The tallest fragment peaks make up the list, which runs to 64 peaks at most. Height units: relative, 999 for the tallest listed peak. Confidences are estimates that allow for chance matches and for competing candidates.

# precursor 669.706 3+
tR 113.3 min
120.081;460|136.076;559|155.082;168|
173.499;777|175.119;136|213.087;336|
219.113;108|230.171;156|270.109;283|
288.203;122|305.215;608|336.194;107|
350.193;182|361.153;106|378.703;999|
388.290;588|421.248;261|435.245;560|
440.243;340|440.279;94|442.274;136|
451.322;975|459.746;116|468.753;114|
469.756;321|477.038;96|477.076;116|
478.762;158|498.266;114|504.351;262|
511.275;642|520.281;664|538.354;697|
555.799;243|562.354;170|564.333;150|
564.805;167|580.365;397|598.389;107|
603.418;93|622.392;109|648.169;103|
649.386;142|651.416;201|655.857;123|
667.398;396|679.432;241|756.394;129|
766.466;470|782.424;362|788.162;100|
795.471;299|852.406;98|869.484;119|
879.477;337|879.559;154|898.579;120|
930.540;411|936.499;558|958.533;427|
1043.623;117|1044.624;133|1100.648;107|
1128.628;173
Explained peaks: 120.081: imm F, 136.076: imm Y, 270.109: internal GPD, 305.215: tag ion, 440.243: y5^2, 451.322: y1, 459.746: y6-18^2, 468.753: y6^2, 504.351: b2, 538.354: y2, 649.386: y3-18, 651.416: b3, 667.398: y3, 782.424: y4, 795.471: b5, 879.477: y5, 930.540: a6, 936.499: y6, 958.533: b6
Proposed peptide: K[+304.2071]AFSGYLGPDESK[+304.2071]
Assignment confidence: very strong, 98%
Modified residues: a TMTpro tag on K1 and a TMTpro tag on K13; Calculated mass: 2006.0970 Da; Bonds covered: 10 of 12; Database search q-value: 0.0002; From protein: S-formylglutathione hydrolase (Esd, Q9R0P3); Location: 186-198; Organism: Mus musculus

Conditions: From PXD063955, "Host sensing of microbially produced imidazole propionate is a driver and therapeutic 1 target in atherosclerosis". Organism(s): Mus musculus. Proteolytic enzyme: trypsin. Fragmentation: HCD; instrument: Orbitrap Fusion.